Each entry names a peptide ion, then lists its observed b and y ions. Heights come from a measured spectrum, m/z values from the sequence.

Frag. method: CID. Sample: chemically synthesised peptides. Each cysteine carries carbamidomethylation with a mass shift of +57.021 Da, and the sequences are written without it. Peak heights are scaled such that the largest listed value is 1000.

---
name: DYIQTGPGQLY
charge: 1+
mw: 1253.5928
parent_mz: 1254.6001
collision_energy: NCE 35
data:
- [1139.573, 10, "y10"]
- [1073.526, 1000, "b10"]
- [976.510, 120, "y9"]
- [960.442, 350, "b9"]
- [863.426, 310, "y8"]
- [832.384, 30, "b8"]
- [735.367, 380, "y7"]
- [678.309, 30, "b6"]
- [634.320, 500, "y6"]
- [621.288, 30, "b5"]
- [577.298, 390, "y5"]
- [423.224, 20, "y3"]

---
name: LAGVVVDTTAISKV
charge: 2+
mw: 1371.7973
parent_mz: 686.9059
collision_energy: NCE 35
data:
- [1259.721, 20, "y13"]
- [1255.726, 20, "b13"]
- [1188.683, 130, "y12"]
- [1131.662, 30, "y11"]
- [1127.631, 270, "b12"]
- [1040.599, 670, "b11"]
- [1032.594, 1000, "y10"]
- [933.525, 730, "y9"]
- [927.515, 180, "b10"]
- [856.477, 100, "b9"]
- [834.457, 380, "y8"]
- [755.430, 70, "b8"]
- [719.430, 100, "y7"]
- [654.382, 270, "b7"]
- [630.364, 220, "y13(2+)"]
- [628.366, 910, "b13(2+)"]
- [618.382, 130, "y6"]
- [594.845, 120, "y12(2+)"]
- [566.335, 30, "y11(2+)"]
- [539.355, 250, "b6"]
- [517.334, 130, "y5"]
- [516.800, 50, "y10(2+)"]
- [446.297, 130, "y4"]
- [440.287, 290, "b5"]
- [360.219, 10, "y7(2+)"]
- [341.218, 260, "b4"]
- [333.213, 230, "y3"]
- [246.181, 60, "y2"]
- [242.150, 60, "b3"]

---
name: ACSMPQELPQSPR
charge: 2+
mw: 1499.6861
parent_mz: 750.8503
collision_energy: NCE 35
data:
- [1269.626, 60, "y11"]
- [1229.529, 60, "b11"]
- [1182.594, 30, "y10"]
- [1142.497, 60, "b10"]
- [1051.553, 730, "y9"]
- [1014.438, 10, "b9"]
- [954.500, 30, "y8"]
- [917.386, 460, "b8"]
- [826.442, 60, "y7"]
- [804.302, 80, "b7"]
- [715.332, 40, "y12(2+)"]
- [697.399, 240, "y6"]
- [675.259, 30, "b6"]
- [635.316, 40, "y11(2+)"]
- [591.800, 60, "y10(2+)"]
- [584.315, 1000, "y5"]
- [526.280, 150, "y9(2+)"]
- [487.262, 20, "y4"]
- [450.148, 60, "b4"]
- [359.204, 60, "y3"]
- [319.107, 60, "b3"]
- [272.172, 40, "y2"]
- [232.075, 30, "b2"]

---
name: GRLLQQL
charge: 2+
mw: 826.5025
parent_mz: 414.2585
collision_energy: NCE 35
data:
- [696.415, 680, "b6"]
- [614.387, 100, "y5"]
- [568.357, 1000, "b5"]
- [501.303, 20, "y4"]
- [440.298, 510, "b4"]
- [388.219, 240, "y3"]
- [385.748, 60, "y6(2+)"]
- [348.711, 910, "b6(2+)"]
- [327.214, 50, "b3"]
- [284.682, 120, "b5(2+)"]
- [260.160, 450, "y2"]
- [214.130, 80, "b2"]
- [132.102, 160, "y1"]